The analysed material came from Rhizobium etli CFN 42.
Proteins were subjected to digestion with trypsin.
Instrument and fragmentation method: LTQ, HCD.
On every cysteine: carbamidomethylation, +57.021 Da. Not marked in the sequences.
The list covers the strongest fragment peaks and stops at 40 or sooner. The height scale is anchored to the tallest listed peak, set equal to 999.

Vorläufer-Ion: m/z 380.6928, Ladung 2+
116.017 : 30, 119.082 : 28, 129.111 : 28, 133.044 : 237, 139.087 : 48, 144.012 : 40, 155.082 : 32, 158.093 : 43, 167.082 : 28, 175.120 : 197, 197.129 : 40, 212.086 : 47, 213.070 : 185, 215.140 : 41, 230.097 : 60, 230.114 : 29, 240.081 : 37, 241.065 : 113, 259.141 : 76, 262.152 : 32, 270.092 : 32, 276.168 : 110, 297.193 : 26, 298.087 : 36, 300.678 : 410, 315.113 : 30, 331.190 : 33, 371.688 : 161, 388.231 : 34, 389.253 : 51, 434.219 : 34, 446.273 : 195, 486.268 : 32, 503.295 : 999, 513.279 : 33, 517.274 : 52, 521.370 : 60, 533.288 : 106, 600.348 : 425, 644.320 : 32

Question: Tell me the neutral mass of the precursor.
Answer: Subtract 1.00728 from the m/z and multiply the result by 2: 759.371 Da.

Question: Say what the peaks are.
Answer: 503.295 is y5 | 600.348 is y6 | 300.678 is y6^2 | 133.044 is a1 | 175.120 is y1 | 446.273 is y4 | 371.688 is precursor-18^2 | 276.168 is y2 | 259.141 is y2-17 | 230.097 is a2 | 389.253 is y3 | 158.093 is y1-17 | 215.140 is IT internal | 197.129 is IT-18 internal | 240.081 is b2-18 | 486.268 is y5-17 | 155.082 is PG internal | 315.113 is b3

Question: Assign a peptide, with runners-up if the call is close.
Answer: CPGGITR, almost certain